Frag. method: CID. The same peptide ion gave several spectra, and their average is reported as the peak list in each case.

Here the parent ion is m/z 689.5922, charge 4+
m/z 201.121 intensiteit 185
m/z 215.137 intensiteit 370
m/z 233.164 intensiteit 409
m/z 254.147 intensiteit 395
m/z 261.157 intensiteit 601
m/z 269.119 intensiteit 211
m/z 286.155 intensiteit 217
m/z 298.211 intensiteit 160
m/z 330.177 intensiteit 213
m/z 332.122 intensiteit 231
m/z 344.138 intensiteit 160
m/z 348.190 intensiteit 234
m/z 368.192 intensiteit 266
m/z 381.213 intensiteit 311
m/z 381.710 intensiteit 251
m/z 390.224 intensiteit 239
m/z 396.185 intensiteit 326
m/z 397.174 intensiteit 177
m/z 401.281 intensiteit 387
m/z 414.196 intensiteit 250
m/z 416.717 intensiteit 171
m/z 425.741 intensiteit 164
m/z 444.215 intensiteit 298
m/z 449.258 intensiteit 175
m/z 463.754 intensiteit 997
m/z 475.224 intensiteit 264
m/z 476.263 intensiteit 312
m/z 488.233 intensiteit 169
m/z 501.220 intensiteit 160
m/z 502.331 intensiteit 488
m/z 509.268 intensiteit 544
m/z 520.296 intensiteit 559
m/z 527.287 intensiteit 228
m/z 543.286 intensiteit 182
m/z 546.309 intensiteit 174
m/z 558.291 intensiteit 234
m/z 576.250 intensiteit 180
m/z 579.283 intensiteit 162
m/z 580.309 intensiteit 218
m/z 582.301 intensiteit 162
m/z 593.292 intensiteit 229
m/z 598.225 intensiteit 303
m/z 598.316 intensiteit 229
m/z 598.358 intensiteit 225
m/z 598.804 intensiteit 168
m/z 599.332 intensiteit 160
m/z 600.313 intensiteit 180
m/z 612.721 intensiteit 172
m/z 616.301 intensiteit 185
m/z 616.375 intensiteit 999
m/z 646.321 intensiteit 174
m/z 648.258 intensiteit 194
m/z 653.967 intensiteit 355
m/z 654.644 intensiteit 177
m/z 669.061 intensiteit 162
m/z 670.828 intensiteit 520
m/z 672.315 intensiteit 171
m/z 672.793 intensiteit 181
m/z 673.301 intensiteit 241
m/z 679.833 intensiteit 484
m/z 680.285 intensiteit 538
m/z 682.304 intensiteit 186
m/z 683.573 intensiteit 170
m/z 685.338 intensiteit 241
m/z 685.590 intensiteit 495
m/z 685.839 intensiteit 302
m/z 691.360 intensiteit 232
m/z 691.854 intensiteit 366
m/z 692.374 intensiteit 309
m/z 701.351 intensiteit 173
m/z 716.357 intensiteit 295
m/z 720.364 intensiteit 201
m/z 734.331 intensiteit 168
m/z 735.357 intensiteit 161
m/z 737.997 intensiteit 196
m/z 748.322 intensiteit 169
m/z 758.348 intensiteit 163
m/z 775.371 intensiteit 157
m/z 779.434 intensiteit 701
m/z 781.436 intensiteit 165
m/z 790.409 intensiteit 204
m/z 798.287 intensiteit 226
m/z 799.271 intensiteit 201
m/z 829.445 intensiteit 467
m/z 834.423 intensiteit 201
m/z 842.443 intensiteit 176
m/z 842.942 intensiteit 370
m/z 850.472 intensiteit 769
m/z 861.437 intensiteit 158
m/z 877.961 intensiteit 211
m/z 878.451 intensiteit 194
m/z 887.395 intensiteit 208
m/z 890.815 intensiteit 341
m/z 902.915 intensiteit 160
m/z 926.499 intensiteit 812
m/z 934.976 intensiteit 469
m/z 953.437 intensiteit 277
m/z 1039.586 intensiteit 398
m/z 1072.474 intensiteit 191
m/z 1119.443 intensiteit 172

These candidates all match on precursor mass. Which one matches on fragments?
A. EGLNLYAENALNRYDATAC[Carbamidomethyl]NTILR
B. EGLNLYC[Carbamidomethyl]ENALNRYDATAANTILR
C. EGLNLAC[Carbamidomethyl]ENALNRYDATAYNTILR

Option C.

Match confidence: 99%
Peak annotations: 616.38 -> y5, 850.47 -> y7, 779.43 -> y6, 509.27 -> b5-H2O, 685.59 -> precursor-NH3++++ isotope, 502.33 -> y4, 934.98 -> y16++, 401.28 -> y3, 396.19 -> b4-H2O, 476.26 -> y8++, 381.21 -> y6-H2O++, 685.84 -> precursor-NH3++++ 2nd isotope, 953.44 -> b17++, 381.71 -> y6-NH3++, 414.20 -> b4, 685.34 -> precursor-NH3++++, 390.22 -> y6++, 598.32 -> b6, 527.29 -> b5, 598.36 -> y5-H2O, 580.31 -> b6-H2O, 877.96 -> y15++, 887.40 -> b8, 720.36 -> y12-NH3++, 878.45 -> y15++ isotope, 1072.47 -> b10, 397.17 -> b4-NH3, 842.44 -> y14++, 425.74 -> y7++, 758.35 -> b7, 902.92 -> b16++